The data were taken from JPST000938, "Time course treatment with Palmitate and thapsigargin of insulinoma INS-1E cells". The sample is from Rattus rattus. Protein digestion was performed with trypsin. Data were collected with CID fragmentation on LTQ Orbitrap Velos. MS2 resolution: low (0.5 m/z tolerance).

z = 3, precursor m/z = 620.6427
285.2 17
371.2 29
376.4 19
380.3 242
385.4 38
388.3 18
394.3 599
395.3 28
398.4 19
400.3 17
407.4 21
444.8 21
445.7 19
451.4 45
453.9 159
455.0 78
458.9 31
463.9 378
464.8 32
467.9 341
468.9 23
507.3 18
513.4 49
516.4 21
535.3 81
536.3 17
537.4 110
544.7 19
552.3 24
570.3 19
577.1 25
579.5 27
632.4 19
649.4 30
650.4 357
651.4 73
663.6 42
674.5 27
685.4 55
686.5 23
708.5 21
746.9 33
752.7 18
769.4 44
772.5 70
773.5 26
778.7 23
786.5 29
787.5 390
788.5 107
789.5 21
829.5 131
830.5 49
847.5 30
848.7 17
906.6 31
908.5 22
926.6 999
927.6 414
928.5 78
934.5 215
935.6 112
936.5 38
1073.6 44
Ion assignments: y4 = 513.4, y6 +GD = 685.4, y7 +S = 772.5, y8 +G = 829.5, y9 +P = 926.6, y9^2 = 463.9, y10 +F = 1073.6, y10^2 = 537.4, y12^2 +DH = 663.6, b2 +[iTRAQ8plex]-TE = 535.3, b3 +D = 650.4, b4 +H = 787.5, b4^2 = 394.3, b5 +F = 934.5, b5^2 = 467.9, b6^2 +P = 516.4, b10^2 = 674.5, y9-H2O = 908.5, b4-H2O = 769.4, a5 = 906.6, b2 M+1 = 536.3, b3 M+1 = 651.4, y6 M+1 = 686.5, y7 M+1 = 773.5, b4 M+1 = 788.5, y8 M+1 = 830.5, y9 M+1 = 927.6, b5 M+1 = 935.6
Proposed peptide: [iTRAQ8plex]-TEDHFPGSGDRPQL
Match confidence: very high
Modified residues: an iTRAQ 8-plex tag on the N-terminus
Formula: C73[13C]7H122N23[15N]O27
Precursor error: -2.9 ppm
Bonds covered: 8 of 13
Protein: Cappuccino homolog (Mouse) (Bloc1s4, A6IJX8)
Residues: 202-215
Neutral mass: 1858.906 Da
Residues the ladder does not order: T1-E2, G9-D10, R11-L14